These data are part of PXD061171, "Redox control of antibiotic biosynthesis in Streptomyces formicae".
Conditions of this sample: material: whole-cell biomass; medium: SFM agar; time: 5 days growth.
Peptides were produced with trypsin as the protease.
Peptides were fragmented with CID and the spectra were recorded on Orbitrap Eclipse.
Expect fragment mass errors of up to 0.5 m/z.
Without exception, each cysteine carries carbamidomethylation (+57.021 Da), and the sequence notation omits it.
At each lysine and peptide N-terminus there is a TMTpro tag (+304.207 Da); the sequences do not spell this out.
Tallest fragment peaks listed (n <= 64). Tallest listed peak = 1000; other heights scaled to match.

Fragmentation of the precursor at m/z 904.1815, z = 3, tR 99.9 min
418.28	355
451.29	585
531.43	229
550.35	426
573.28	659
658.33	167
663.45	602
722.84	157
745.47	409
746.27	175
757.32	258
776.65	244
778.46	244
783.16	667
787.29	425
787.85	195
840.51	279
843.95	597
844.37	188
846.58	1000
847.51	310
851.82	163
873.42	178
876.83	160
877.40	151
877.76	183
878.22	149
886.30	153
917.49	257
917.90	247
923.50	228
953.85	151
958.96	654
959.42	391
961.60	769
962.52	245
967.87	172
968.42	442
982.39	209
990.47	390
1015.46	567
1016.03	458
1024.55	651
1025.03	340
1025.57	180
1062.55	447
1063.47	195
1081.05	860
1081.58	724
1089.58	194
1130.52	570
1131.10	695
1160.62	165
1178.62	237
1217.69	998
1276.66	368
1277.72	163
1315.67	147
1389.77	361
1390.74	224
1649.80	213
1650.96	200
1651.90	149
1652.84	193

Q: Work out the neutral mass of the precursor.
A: Using (m/z − 1.00728) × 3, the mass is 2709.523 Da.

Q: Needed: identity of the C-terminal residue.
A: Lysine [K].

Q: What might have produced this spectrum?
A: GGDYLLGPTHEEIFTLLVK, probability 0.99

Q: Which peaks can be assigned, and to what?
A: [(451.29, "y_1"), (550.35, "y_2"), (663.45, "y_3"), (776.65, "y_4"), (877.76, "y_5"), (1089.58, "y_16^2"), (923.50, "b_6"), (1178.62, "b_9"), (1315.67, "b_10"), (658.33, "b_10^2"), (722.84, "b_11^2"), (787.29, "b_12^2"), (843.95, "b_13^2"), (917.49, "b_14^2"), (968.42, "b_15^2"), (1025.03, "b_16^2"), (1081.05, "b_17^2"), (1131.10, "b_18^2"), (1160.62, "b_9-H2O"), (958.96, "b_15-H2O^2")]

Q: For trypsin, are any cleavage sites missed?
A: No site was missed.